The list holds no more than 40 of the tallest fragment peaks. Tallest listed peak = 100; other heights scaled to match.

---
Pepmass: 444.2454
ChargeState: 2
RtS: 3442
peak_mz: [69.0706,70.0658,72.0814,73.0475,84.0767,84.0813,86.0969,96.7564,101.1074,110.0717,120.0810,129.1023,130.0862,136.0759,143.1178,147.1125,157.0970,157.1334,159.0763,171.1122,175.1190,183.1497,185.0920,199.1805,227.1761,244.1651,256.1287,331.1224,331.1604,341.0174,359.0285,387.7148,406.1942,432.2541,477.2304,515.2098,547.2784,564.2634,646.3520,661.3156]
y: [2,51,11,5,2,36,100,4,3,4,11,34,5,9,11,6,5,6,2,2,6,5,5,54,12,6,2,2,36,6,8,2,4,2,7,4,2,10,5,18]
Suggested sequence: LIPSAGSDK
Assignment confidence: high
Mods: none
Molecular formula: C38H66N10O14
Monoisotopic mass: 886.4760 Da
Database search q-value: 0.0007
Precursor neutral mass: 886.476 Da
Peak labels: {"70.0658": "Imm-P", "84.0813": "Imm-K-NH3", "86.0969": "Imm-L/I", "101.1074": "Imm-K", "129.1023": "y1-H2O", "130.0862": "y1-NH3", "147.1125": "y1", "157.0970": "int PS-CO", "159.0763": "int SA", "185.0920": "int PS", "199.1805": "a2", "227.1761": "b2", "256.1287": "int PSA", "331.1224": "int AGSD", "331.1604": "y7++", "406.1942": "y4", "477.2304": "y5", "515.2098": "int PSAGSD", "564.2634": "y6", "661.3156": "y7"}

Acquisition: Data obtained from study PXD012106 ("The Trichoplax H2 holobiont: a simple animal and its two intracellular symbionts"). Organism: Trichoplax sp. H2. Sample details: material: whole animals. Digestion of the proteins employed trypsin. Instrument: Q Exactive; fragmentation: HCD.